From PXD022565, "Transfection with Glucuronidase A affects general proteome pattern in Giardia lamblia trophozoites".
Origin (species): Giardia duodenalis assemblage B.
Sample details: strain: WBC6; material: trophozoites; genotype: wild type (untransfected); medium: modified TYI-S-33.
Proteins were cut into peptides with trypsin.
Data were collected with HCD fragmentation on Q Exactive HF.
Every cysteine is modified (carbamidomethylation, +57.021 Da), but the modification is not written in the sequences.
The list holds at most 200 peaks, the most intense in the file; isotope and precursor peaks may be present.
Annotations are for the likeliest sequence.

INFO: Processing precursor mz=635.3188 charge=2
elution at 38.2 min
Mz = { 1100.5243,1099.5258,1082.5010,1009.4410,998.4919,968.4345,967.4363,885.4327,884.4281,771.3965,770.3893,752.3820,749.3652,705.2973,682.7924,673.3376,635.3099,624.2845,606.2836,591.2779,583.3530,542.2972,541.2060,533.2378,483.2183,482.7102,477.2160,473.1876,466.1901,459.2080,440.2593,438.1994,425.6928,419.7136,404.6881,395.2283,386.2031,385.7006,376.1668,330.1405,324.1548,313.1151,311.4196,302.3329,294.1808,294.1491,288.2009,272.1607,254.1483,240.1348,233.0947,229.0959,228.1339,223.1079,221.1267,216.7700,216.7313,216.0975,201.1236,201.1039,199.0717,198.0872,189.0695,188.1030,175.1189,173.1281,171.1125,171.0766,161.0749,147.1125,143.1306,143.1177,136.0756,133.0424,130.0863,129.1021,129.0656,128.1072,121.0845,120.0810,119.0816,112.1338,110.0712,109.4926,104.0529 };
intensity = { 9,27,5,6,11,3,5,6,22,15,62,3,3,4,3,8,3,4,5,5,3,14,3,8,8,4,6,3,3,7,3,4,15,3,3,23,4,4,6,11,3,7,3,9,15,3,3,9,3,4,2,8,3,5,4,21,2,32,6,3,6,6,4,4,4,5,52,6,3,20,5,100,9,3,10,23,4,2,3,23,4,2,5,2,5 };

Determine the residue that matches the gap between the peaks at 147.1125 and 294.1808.
It works out to 147.0683, which fits phenylalanine (F) (residue mass 147.0684).

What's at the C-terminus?
Lysine, K.

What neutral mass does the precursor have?
1268.623 Da, found by subtracting 1.00728 from the m/z and multiplying the difference by 2.

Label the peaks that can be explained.
147.1125 → y1
294.1808 → y2
395.2283 → y3
542.2972 → y4
673.3376 → y5
770.3893 → y6
385.7006 → y6++
884.4281 → y7
1099.5258 → y9
171.1125 → b2
272.1607 → b3
129.1021 → y1-H2O
130.0863 → y1-NH3
752.3820 → y6-H2O
1082.5010 → y9-NH3
254.1483 → b3-H2O
483.2183 → b5-NH3
143.1177 → a2
173.1281 → internal VT-CO
188.1030 → internal TN-CO
198.0872 → internal TN-H2O
201.1236 → internal VT
216.0975 → internal TN
330.1405 → internal TNN
376.1668 → internal PMF
477.2160 → internal PMFT
624.2845 → internal PMFTF
104.0529 → M immonium
120.0810 → F immonium
121.0845 → F immonium iso1
386.2031 → y6++ iso1
771.3965 → y6 iso1
885.4327 → y7 iso1
1100.5243 → y9 iso1

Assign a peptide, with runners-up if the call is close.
{"AVTNNPMFTFK": "99%"}